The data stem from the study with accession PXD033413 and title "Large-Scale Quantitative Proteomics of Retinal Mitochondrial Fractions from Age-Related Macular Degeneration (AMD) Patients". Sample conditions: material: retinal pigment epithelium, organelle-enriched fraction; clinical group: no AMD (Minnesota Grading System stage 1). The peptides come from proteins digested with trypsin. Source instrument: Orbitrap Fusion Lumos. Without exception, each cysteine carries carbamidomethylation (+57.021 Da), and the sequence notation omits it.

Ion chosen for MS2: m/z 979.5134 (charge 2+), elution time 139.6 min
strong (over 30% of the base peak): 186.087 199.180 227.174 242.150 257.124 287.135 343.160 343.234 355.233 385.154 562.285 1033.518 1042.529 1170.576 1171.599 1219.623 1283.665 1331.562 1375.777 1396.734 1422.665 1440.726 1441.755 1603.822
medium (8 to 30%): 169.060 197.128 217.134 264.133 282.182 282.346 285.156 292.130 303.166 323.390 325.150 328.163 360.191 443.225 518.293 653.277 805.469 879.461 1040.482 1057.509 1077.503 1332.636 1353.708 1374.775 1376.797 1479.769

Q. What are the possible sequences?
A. LLQYSDALEHLLTTGQGV (firm, 99%)

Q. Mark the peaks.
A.
186.087,internal-GQ
199.180,a2
227.174,b2
242.150,internal-LQ
264.133,internal-QY-CO
285.156,y3-H2O
287.135,internal-TGQ
292.130,internal-QY
303.166,y3
343.160,y4-NH3
355.233,b3
360.191,y4
443.225,y5-H2O
518.293,b4
562.285,y6
1033.518,b9
1170.576,b10
1283.665,b11
1353.708,y13
1396.734,b12
1440.726,y14
1479.769,b13-H2O
1603.822,y15

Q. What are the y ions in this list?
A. y3, y4, y6, y13, y14 and y15.

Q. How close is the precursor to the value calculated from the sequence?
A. Theory gives m/z 979.5151; the error is then -1.7 ppm.